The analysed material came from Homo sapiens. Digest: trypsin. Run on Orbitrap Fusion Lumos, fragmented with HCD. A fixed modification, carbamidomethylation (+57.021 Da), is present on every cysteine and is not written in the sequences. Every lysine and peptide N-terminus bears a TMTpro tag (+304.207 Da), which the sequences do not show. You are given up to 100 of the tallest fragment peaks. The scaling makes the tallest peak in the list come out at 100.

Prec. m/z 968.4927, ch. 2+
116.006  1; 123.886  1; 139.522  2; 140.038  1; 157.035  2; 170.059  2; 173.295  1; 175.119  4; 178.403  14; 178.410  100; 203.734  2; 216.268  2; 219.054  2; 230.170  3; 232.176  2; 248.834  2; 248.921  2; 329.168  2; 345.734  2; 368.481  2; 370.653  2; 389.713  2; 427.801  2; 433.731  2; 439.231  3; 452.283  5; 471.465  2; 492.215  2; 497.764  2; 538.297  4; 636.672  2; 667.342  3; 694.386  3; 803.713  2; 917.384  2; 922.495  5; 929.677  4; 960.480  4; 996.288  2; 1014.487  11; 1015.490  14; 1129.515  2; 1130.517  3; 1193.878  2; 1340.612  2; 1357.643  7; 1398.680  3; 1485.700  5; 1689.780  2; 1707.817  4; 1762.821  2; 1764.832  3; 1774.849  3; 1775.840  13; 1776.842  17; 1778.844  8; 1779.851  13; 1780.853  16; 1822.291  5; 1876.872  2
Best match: FQNIDFAEEVYTR
Confidence in the match: 0.90
Modifications: only the fixed ones
Explained intensity: 12%
Cleavages seen: 8 of 12
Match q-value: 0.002
Source protein: Guanine deaminase (GDA, Q9Y2T3)
Residues: 114-126
Fragment annotation: 175.119 is y1; 439.231 is y3; 452.283 is b1; 538.297 is y4; 667.342 is y5; 694.386 is b3; 922.495 is b5; 1014.487 is y8; 1129.515 is y9; 1398.680 is b9